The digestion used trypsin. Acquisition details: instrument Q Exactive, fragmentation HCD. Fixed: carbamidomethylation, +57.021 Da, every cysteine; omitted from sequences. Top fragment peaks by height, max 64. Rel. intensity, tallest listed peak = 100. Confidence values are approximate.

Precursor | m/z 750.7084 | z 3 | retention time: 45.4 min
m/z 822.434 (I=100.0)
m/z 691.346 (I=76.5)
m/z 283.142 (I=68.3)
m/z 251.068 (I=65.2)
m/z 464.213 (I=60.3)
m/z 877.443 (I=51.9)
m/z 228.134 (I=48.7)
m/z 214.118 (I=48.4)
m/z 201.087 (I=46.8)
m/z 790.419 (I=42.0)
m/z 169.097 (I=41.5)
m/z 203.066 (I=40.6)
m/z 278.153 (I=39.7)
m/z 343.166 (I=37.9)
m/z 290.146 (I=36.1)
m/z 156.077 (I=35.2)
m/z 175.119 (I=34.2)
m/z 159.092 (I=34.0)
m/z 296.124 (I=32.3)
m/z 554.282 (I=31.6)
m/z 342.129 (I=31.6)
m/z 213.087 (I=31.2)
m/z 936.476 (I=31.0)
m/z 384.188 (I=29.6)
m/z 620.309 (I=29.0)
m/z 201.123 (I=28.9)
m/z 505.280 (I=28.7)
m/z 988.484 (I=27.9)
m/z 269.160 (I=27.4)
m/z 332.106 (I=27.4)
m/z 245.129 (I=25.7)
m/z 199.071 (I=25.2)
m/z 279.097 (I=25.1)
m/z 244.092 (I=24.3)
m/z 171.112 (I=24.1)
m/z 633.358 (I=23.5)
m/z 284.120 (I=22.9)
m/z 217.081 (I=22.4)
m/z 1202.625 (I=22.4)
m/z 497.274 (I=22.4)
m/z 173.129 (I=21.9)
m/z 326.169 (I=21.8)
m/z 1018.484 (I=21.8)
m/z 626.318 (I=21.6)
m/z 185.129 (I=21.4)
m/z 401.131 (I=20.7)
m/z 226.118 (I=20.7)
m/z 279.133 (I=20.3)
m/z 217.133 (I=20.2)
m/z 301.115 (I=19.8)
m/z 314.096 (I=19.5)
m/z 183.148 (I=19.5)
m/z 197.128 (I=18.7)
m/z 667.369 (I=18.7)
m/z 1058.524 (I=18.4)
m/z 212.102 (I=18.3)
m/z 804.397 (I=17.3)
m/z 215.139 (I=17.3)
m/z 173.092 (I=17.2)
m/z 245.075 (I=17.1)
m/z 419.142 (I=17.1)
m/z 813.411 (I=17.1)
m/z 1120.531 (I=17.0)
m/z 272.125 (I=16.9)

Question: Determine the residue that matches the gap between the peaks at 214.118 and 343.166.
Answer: That is a gap of 129.048, so it matches glutamate (E) (residue mass 129.043).

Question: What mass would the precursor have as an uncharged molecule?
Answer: Neutral mass: 2249.103 Da; formula: (m/z − 1.00728) × 3.

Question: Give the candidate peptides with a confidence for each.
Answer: AAAEVNKEFGLDQSVADNIMK
Certainty: very strong

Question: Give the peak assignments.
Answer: 214.118 -> b3; 272.125 -> int AAE; 278.153 -> y2; 301.115 -> int ADN; 343.166 -> b4; 505.280 -> y4; 620.309 -> y5; 691.346 -> y6; 790.419 -> y7; 813.411 -> b8; 877.443 -> y8; 988.484 -> y9-NH3; 1120.531 -> y10

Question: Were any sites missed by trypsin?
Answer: The sequence shows 1: after K7.

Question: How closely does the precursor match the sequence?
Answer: The error is +1.6 ppm relative to the theoretical m/z of 750.7072.

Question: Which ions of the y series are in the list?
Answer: y2, y4, y5, y6, y7, y8 and y10.

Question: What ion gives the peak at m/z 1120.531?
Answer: That's y10 at m/z 1120.531, in other words the last 10 residues (DQSVADNIMK), charge 1+.